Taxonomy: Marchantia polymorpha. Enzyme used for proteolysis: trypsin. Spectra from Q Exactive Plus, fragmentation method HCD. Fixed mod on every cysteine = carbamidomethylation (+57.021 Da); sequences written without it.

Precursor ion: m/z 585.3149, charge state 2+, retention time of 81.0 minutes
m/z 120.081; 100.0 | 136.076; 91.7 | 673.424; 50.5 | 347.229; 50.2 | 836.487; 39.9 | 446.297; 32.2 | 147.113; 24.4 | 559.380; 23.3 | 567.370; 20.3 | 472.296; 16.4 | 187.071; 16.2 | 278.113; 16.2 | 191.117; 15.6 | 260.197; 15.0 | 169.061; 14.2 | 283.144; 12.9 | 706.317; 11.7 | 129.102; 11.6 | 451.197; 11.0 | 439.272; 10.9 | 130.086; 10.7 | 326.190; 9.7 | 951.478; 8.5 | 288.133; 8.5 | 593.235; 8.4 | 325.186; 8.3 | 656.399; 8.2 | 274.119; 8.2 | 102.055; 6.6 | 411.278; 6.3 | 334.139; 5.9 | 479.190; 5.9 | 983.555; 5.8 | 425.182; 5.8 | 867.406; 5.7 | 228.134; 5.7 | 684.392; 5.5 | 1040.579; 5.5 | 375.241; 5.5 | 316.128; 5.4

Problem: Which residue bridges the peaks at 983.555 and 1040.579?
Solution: The residue matching the gap of 57.024 is glycine (G), residue mass 57.021.

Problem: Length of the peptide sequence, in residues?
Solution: 10 residues in total.

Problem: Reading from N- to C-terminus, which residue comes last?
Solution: Residue: lysine (K).

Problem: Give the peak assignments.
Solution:
- 147.11: y1 +K
- 260.20: y2 +L
- 347.23: y3 +S
- 446.30: y4 +V
- 559.38: y5 +I
- 673.42: y6 +N
- 836.49: y7 +Y
- 983.56: y8 +F
- 1040.58: y9 +G
- 187.07: b2 +EG
- 334.14: b3 +F
- 129.10: y1-H2O
- 130.09: y1-NH3
- 656.40: y6-NH3
- 169.06: b2-H2O
- 316.13: b3-H2O
- 479.19: b4-H2O
- 593.24: b5-H2O
- 706.32: b6-H2O
- 102.06: a1
- 228.13: int NI
- 278.11: int YN
- 425.18: int FYN
- 120.08: imm F
- 136.08: imm Y

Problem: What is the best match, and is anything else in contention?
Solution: EGFYNIVSLK
Reliability: 99%

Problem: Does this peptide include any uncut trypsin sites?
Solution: Zero.

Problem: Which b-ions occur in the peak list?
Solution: b2 and b3.